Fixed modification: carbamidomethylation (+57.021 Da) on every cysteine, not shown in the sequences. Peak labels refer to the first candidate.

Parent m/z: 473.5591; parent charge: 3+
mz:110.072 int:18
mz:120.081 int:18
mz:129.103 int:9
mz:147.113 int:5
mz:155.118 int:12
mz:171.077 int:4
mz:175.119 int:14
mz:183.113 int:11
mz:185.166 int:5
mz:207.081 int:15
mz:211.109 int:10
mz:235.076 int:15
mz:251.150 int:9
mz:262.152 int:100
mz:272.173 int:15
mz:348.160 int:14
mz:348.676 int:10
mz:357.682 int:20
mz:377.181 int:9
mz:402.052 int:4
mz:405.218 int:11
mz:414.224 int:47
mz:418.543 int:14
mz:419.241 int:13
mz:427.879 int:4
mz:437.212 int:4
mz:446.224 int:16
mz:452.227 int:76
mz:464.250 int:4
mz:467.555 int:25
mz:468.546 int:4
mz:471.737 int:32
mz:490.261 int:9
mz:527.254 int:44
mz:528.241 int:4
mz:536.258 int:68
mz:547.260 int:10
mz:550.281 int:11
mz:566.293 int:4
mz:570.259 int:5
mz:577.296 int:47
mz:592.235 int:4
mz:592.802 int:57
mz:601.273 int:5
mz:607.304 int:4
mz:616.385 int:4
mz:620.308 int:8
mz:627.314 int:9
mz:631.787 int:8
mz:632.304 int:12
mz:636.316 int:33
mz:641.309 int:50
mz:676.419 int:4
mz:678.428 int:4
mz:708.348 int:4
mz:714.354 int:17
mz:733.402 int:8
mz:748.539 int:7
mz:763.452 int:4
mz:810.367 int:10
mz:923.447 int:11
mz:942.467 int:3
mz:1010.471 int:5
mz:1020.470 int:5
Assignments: 110.072 Imm-H | 171.077 b2-CH4SO | 175.119 y1 | 207.081 a2 | 235.076 b2 | 251.150 int(LH) | 262.152 y2 | 348.160 b3 | 348.676 y6-H2O²⁺ | 357.682 y6²⁺ | 377.181 y3 | 405.218 y7-H2O²⁺ | 414.224 y7²⁺ | 452.227 p-CH4SO³⁺ | 467.555 p-H2O³⁺ | 471.737 y8²⁺ | 490.261 y4 | 527.254 y9-H2O²⁺ | 536.258 y9²⁺ | 570.259 b10-H2O²⁺ | 577.296 y5 | 592.235 b5 | 592.802 y10²⁺ | 627.314 y11-H2O²⁺ | 636.316 y11²⁺ | 714.354 y6 | 942.467 y8
Match: M(ox)SLEDLHSLDSR
Est. probability: 0.99
Competing matches: nothing close
Modifications: oxidation on M1
Chemical formula: C57H95N17O23S
Precursor mass error: +3.3 ppm
Protein: Ubiquitin carboxyl-terminal hydrolase CYLD (CYLD, Q9NQC7)

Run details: Source organism: Homo sapiens. The digesting enzyme was trypsin. Dissociation method: HCD.